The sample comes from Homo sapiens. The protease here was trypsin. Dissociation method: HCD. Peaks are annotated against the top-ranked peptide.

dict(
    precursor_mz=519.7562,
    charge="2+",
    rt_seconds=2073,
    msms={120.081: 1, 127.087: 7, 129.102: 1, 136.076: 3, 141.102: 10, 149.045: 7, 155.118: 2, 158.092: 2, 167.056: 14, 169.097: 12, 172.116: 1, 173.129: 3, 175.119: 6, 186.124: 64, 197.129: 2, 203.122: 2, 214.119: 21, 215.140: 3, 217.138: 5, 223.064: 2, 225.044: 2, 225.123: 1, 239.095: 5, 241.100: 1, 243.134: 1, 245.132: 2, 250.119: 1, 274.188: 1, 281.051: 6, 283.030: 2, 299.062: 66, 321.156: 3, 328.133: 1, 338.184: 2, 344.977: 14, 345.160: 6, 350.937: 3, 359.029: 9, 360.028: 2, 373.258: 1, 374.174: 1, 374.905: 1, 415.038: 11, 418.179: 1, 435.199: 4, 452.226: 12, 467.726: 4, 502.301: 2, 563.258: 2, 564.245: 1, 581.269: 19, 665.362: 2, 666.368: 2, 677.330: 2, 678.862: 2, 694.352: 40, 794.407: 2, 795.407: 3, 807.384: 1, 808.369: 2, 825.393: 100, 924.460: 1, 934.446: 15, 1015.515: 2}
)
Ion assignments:
175.119,y1
338.184,y2
452.226,y3
581.269,y4
694.352,y5
825.393,y6
924.460,y7
214.119,b2
345.160,b3
158.092,y1-NH3
321.156,y2-NH3
435.199,y3-NH3
563.258,y4-H2O
564.245,y4-NH3
677.330,y5-NH3
807.384,y6-H2O
808.369,y6-NH3
328.133,b3-NH3
186.124,a2
215.140,LE-CO internal
217.138,ML-CO internal
225.123,LE-H2O internal
243.134,LE internal
245.132,ML internal
374.174,MLE internal
136.076,imm Y
Proposed sequence: NVMLENYR
P(correct): 90%
Modifications: none | Chemical formula: C44H71N13O14S | Precursor mass error: +1.4 ppm | Cleavages seen: 7 of 7